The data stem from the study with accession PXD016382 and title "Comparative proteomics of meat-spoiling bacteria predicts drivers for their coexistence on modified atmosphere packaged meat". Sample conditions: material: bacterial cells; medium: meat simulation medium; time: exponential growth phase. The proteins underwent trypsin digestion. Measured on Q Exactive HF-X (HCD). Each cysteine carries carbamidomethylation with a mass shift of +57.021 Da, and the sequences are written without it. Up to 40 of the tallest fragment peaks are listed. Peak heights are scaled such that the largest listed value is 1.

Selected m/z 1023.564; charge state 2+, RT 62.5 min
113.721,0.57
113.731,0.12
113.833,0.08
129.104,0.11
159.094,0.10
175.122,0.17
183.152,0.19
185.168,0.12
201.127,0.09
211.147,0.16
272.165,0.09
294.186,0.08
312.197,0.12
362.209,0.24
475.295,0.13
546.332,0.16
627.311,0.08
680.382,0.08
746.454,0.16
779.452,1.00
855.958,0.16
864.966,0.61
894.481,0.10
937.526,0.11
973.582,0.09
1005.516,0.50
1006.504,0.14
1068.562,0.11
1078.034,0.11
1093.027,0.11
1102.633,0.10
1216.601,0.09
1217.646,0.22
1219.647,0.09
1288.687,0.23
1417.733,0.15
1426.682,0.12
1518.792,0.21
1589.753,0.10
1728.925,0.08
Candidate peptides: {"FGLPLTEADENLSLALGGTK": 0.90}
Modified residues: none
Theoretical neutral mass: 2045.0681 Da
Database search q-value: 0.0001
Neutral mass: 2045.113 Da
Residues whose order the peaks leave open: F1-L3, P4-L5, N11-L12, S13-L14, G17-K20
Identified fragments:
113.721,0.57 <unknown>
113.731,0.12 <unknown>
113.833,0.08 <unknown>
129.104,0.11 <y1-H2O>
159.094,0.10 <unknown>
175.122,0.17 <unknown>
183.152,0.19 <unknown>
185.168,0.12 <unknown>
201.127,0.09 <unknown>
211.147,0.16 <unknown>
272.165,0.09 <unknown>
294.186,0.08 <internal-PLT-H2O>
312.197,0.12 <internal-PLT>
362.209,0.24 <y4>
475.295,0.13 <y5>
546.332,0.16 <y6>
627.311,0.08 <internal-PLTEAD>
680.382,0.08 <unknown>
746.454,0.16 <y8>
779.452,1.00 <unknown>
855.958,0.16 <y17-H2O++>
864.966,0.61 <y17++>
894.481,0.10 <unknown>
937.526,0.11 <unknown>
973.582,0.09 <y10>
1005.516,0.50 <unknown>
1006.504,0.14 <unknown>
1068.562,0.11 <unknown>
1078.034,0.11 <unknown>
1093.027,0.11 <unknown>
1102.633,0.10 <y11>
1216.601,0.09 <unknown>
1217.646,0.22 <y12>
1219.647,0.09 <unknown>
1288.687,0.23 <y13>
1417.733,0.15 <y14>
1426.682,0.12 <unknown>
1518.792,0.21 <y15>
1589.753,0.10 <unknown>
1728.925,0.08 <y17>
Looks chimeric with: TVAWYDNEMSYTAQLVR (2+, m/z 1024.00): y1 175.12, b2 201.13, b3 272.17, y8 937.53, y9 1068.56, y12 1426.68, y13 1589.75